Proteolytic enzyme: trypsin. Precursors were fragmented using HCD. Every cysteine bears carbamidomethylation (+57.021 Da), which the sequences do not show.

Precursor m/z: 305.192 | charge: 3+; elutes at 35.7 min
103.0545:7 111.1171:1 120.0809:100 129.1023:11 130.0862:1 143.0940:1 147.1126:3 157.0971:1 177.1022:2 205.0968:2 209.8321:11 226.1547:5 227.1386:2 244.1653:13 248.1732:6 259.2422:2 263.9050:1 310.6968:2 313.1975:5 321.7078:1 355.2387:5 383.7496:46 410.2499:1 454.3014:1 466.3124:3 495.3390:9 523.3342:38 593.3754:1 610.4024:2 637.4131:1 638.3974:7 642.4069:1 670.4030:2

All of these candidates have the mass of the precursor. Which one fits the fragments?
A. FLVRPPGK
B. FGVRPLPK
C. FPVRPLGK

Choice B, FGVRPLPK. The b and y ions that match come to 2 for A, 8 for B and 2 for C.

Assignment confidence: 0.99
Fragment matches:
120.0809	imm F
129.1023	y1-H2O
130.0862	y1-NH3
147.1126	y1
157.0971	internal GV
177.1022	a2
205.0968	b2
226.1547	y2-H2O
227.1386	y2-NH3
244.1653	y2
313.1975	internal GVR
355.2387	y6++
383.7496	y7++
410.2499	internal GVRP
454.3014	y4
466.3124	internal VRPL
593.3754	y5-NH3
610.4024	y5
642.4069	a6
670.4030	b6